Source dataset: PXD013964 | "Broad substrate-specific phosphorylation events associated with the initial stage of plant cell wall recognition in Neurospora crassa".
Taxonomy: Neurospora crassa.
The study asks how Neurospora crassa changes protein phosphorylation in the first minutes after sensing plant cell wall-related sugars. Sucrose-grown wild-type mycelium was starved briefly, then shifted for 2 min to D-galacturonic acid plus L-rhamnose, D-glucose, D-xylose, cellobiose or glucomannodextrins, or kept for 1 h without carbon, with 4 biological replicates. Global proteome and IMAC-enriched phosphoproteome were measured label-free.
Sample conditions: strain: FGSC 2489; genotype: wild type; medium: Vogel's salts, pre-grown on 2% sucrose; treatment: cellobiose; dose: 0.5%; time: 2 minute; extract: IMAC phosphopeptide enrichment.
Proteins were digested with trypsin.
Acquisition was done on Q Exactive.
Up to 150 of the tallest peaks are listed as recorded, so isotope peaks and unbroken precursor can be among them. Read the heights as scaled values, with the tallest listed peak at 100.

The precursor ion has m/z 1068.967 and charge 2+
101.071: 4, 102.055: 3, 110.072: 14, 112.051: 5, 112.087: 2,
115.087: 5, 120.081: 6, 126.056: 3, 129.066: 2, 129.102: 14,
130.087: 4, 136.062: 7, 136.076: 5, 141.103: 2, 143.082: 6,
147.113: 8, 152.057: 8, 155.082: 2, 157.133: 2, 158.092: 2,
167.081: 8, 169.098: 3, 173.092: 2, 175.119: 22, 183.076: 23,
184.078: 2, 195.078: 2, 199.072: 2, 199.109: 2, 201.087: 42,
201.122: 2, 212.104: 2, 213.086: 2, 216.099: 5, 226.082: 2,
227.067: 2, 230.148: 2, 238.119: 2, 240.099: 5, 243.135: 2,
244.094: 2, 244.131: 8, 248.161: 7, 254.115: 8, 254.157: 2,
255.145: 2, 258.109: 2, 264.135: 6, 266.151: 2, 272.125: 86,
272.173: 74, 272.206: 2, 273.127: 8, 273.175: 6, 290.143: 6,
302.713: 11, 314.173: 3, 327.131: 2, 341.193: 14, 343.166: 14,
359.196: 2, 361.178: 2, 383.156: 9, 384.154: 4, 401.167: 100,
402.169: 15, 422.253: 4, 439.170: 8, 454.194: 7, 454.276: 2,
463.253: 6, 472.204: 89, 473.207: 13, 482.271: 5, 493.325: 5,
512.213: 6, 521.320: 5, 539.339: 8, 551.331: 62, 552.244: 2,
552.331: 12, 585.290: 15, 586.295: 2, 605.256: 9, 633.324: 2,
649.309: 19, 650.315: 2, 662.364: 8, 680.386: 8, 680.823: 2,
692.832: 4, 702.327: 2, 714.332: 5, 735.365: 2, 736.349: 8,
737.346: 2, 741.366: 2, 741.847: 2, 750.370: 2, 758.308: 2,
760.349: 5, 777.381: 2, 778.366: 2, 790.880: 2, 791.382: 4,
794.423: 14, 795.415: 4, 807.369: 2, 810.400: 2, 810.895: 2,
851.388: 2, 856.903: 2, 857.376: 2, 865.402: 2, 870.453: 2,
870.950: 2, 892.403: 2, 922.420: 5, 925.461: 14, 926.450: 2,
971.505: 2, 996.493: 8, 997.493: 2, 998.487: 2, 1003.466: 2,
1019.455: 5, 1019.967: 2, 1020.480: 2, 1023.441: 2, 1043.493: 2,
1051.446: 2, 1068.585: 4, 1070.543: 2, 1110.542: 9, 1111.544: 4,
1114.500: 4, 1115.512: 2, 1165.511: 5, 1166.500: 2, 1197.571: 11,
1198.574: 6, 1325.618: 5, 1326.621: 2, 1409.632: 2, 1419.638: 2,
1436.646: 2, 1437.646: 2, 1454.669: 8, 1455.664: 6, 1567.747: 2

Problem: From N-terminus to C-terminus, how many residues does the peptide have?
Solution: 19 residues long.

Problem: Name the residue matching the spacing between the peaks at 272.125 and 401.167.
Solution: A residue mass of 129.043, that of glutamate (E), matches the observed gap of 129.042.

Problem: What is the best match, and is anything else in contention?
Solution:
#1 (+42.01)-SAAEAIEQSNAMNEPIS(+79.97)PR (prob. 99%)

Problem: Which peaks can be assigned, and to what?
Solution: 175.119 [y1 +R]; 272.173 [y2 +P]; 439.170 [y3 +S(+79.97)]; 649.309 [y5 +PI]; 892.403 [y7 +NE]; 1023.441 [y8 +M]; 201.087 [b2 +(+42.01)-SA]; 272.125 [b3 +A]; 401.167 [b4 +E]; 472.204 [b5 +A]; 585.290 [b6 +I]; 714.332 [b7 +E]; 1114.500 [b11]; 158.092 [y1-17]; 255.145 [y2-17]; 341.193 [y3-98]; 454.276 [y4-98]; 551.331 [y5-98]; 794.423 [y7-98]; 925.461 [y8-98]; 996.493 [y9-98]; 1110.542 [y10-98]; 1197.571 [y11-98]; 1325.618 [y12-98]; 1454.669 [y13-98]; 1567.747 [y14-98]; 183.076 [b2-18]; 254.115 [b3-18]; 383.156 [b4-18]; 454.194 [b5-18]; 102.055 [a1]; 173.092 [a2]; 244.131 [a3]; 115.087 [internal-AA-28]; 143.082 [internal-AA]; 216.099 [internal-QS]; 226.082 [internal-NE-18]; 240.099 [internal-EQ-18]; 243.135 [internal-IE]; 244.094 [internal-NE]; 258.109 [internal-EQ]; 314.173 [internal-EAI]; 101.071 [imm Q]; 112.087 [imm R-17]; 184.078 [b2-18 iso1]; 273.127 [b3 iso1]; 273.175 [y2 iso1]; 402.169 [b4 iso1]; 473.207 [b5 iso1]; 552.331 [y5-98 iso1]; 586.295 [b6 iso1]; 650.315 [y5 iso1]; 997.493 [y9-98 iso1]; 1111.544 [y10-98 iso1]; 1115.512 [b11 iso1]; 1198.574 [y11-98 iso1]; 1326.621 [y12-98 iso1]; 1455.664 [y13-98 iso1]

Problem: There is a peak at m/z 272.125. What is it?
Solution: m/z 272.125 is assigned as b3, that is, the first 3 residues (SAA), charge 1+.